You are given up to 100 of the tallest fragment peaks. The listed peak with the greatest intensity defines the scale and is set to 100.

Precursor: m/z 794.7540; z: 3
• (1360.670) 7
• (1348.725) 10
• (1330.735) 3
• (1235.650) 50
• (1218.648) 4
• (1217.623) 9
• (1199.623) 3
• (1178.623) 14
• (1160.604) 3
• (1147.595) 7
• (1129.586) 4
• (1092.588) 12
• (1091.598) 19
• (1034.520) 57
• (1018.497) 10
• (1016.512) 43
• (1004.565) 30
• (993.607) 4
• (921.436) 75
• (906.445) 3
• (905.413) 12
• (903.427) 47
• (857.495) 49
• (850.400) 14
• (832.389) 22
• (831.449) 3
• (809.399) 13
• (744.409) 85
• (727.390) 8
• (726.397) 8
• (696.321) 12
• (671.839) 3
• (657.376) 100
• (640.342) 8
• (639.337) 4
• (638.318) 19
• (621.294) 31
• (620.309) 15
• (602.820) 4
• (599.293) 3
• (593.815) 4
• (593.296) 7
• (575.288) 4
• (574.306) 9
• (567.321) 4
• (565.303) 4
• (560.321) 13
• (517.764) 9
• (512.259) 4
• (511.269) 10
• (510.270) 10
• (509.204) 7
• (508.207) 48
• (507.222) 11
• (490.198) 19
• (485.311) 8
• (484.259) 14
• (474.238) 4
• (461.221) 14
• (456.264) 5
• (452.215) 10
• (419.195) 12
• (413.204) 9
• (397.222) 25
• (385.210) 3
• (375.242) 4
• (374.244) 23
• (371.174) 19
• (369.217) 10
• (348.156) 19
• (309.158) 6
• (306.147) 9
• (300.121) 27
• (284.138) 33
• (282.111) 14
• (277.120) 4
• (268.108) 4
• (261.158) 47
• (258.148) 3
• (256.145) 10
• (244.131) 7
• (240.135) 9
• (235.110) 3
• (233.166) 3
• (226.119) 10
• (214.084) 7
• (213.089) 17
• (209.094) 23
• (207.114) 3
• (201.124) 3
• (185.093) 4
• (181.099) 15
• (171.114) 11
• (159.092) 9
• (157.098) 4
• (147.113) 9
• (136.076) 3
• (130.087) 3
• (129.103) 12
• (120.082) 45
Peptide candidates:
1) QPPSDLPDAILGSSFLSPWINK: almost certain, 99%
PTMs: none
Elemental formula: C110H168N26O33
Calculated mass: 2381.2267 Da
Intensity explained: 76%
Bond coverage: 16 of 21
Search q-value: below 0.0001
Neutral mass: 2381.240 Da
Residues whose order the peaks leave open: Q1-P2, P3-L6, P7-D8
Assignments: 120.082 imm. F, 129.103 y1-H2O, 130.087 y1-NH3, 147.113 y1, 157.098 int. PS-CO, 159.092 imm. W, 171.114 int. LG, 185.093 int. PS, 201.124 int. LS, 207.114 int. SF-CO, 209.094 b2-NH3, 213.089 int. PD, 226.119 b2, 235.110 int. SF, 240.135 int. LGS-H2O, 244.131 y2-NH3, 258.148 int. LGS, 261.158 y2, 282.111 int. PSD-H2O, 300.121 int. PSD, 306.147 b3-NH3, 371.174 int. SPW, 374.244 y3, 413.204 int. PSDL, 484.259 int. LSPW, 507.222 b5-H2O, 508.207 b5-NH3, 511.269 int. PWIN, 560.321 y4, 567.321 int. PDAILG, 620.309 b6-H2O, 621.294 b6-NH3, 638.318 b6, 640.342 y5-NH3, 657.376 y5, 726.397 y6-H2O, 727.390 y6-NH3, 744.409 y6, 832.389 b8-H2O, 850.400 b8, 857.495 y7, 903.427 b9-H2O, 921.436 b9, 1004.565 y8, 1016.512 b10-H2O, 1034.520 b10, 1091.598 y9, 1129.586 b11-H2O, 1147.595 b11, 1160.604 y10-H2O, 1178.623 y10, 1217.623 y11-H2O, 1235.650 y11, 1330.735 y12-H2O, 1348.725 y12, 1360.670 b14-H2O

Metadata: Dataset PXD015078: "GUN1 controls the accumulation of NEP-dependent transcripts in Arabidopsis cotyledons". The origin of the sample is Arabidopsis thaliana. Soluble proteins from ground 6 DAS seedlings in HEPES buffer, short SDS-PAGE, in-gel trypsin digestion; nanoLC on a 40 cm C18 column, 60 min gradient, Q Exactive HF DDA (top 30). Conditions of this sample: strain: Col-0; genotype: wild type; material: seedlings (cotyledons); treatment: lincomycin; time: 6 days after sowing; extract: soluble protein fraction. Proteolysis was carried out with trypsin.